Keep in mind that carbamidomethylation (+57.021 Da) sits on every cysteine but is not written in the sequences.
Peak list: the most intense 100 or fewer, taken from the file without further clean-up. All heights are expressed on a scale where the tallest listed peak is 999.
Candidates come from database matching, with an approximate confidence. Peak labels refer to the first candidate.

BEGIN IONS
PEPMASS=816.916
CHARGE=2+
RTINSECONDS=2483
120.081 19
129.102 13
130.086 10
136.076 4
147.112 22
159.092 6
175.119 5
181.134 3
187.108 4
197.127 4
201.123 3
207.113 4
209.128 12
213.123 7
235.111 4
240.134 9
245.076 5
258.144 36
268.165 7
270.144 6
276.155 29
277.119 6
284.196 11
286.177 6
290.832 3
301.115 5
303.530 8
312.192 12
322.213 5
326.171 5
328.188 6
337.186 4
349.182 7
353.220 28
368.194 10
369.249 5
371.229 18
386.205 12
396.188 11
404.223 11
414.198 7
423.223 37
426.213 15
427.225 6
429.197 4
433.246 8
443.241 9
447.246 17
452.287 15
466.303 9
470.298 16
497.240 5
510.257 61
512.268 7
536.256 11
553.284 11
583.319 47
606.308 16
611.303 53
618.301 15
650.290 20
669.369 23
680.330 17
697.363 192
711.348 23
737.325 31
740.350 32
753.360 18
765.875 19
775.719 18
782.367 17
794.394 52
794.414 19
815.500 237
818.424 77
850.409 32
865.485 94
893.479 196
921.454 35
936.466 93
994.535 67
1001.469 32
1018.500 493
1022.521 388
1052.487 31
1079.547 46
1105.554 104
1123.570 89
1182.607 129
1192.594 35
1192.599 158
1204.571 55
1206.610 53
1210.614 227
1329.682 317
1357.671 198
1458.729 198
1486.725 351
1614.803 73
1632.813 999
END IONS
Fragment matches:
147.112 → y1
276.155 → y2
423.223 → y3
510.257 → y4
611.303 → y5
740.350 → y6
936.466 → y8
1206.610 → y10
213.123 → b2
312.192 → b3
583.319 → b5
697.363 → b6
794.414 → b7
893.479 → b8
447.246 → b8²⁺
1022.521 → b9
1123.570 → b10
1210.614 → b11
1357.671 → b12
1486.725 → b13
129.102 → y1-H2O
130.086 → y1-NH3
258.144 → y2-H2O
680.330 → b6-NH3
1105.554 → b10-H2O
553.284 → b10-H2O²⁺
1192.594 → b11-H2O
284.196 → a3
669.369 → a6
865.485 → a8
994.535 → a9
1182.607 → a11
1329.682 → a12
1458.729 → a13
1632.813 → parent
197.127 → internal PV
277.119 → internal FE
326.171 → internal PVE
120.081 → F immonium
Possible sequences: {"(+27.99)-IAVDRNPVETSFEK": 0.85}
PTMs: formylation on the N-terminus | Formula: C71H113N19O25 | Calculated monoisotopic mass: 1631.8155 Da | Explained intensity: 70% | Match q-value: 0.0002 | Protein match: Photosystem I P700 chlorophyll a apoprotein A1 (psaA, P12154) | Organism: Chlamydomonas reinhardtii | Neutral mass: 1631.817 Da

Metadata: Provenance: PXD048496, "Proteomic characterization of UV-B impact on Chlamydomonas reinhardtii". The sample originates from Chlamydomonas reinhardtii. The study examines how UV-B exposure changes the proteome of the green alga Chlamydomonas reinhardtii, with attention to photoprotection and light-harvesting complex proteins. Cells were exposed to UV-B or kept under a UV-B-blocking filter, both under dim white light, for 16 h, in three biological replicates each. Recorded for this sample: material: cells, membrane-enriched pellet; treatment: control (UV-B blocked); time: 16 h; medium: High Salt Medium. The protease here was trypsin. MS instrument: Q Exactive HF.